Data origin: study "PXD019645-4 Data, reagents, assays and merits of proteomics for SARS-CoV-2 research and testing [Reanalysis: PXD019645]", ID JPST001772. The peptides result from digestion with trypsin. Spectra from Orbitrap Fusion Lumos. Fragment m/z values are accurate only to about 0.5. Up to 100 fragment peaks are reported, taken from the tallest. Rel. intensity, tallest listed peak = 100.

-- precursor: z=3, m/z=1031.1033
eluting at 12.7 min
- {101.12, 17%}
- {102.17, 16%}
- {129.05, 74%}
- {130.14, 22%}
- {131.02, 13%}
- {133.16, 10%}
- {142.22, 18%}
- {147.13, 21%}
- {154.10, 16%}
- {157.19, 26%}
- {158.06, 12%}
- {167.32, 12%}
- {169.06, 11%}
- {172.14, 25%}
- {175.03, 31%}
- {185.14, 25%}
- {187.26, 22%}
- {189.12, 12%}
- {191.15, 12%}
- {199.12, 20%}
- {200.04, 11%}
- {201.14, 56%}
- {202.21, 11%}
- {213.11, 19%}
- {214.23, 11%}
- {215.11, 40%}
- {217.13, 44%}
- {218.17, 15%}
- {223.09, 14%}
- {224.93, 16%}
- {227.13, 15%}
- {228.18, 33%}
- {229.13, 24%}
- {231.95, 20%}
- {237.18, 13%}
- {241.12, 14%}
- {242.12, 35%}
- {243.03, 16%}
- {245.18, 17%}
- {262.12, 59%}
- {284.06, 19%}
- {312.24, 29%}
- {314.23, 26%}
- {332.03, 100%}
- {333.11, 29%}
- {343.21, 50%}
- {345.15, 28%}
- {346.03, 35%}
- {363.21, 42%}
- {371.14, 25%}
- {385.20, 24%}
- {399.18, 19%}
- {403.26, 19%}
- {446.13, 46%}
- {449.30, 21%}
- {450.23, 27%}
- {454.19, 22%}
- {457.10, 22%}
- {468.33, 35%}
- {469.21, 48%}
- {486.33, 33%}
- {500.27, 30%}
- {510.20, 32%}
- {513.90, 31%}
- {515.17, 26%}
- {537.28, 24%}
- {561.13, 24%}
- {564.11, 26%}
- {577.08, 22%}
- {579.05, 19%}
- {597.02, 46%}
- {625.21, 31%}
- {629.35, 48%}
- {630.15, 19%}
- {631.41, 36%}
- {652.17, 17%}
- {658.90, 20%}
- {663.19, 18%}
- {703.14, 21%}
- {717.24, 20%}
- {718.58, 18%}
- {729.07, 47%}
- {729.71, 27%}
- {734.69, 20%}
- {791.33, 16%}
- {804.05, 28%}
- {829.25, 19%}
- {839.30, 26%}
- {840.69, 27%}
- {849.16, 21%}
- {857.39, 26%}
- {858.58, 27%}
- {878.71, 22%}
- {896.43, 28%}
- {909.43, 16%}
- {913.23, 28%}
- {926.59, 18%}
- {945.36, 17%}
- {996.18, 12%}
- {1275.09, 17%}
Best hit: EVKEELESISEDVQAMSNC(+57.02)C(+57.02)QDM(+15.99)TSR
Estimated confidence: 90%
PTMs: carbamidomethylation on C19, carbamidomethylation on C20 and oxidation on M23 | Calculated mass: 3090.2886 Da | Mass error: -0.2 ppm | Matched intensity: 19% | Cleavages seen: 10 of 25 | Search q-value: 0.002 | Measured neutral mass: 3090.288 Da
Fragment matches:
175.03	y1 +R
262.12	y2 +S
363.21	y3 +T
510.20	y4 +M(+15.99)
625.21	y5 +D
913.23	y7 +C(+57.02)Q
457.10	y7 2+
537.28	y8 2+ +C(+57.02)
486.33	b4
857.39	b7 +ELE
909.43	b16 2+
345.15	y3-H2O
469.21	b4-NH3
201.14	a2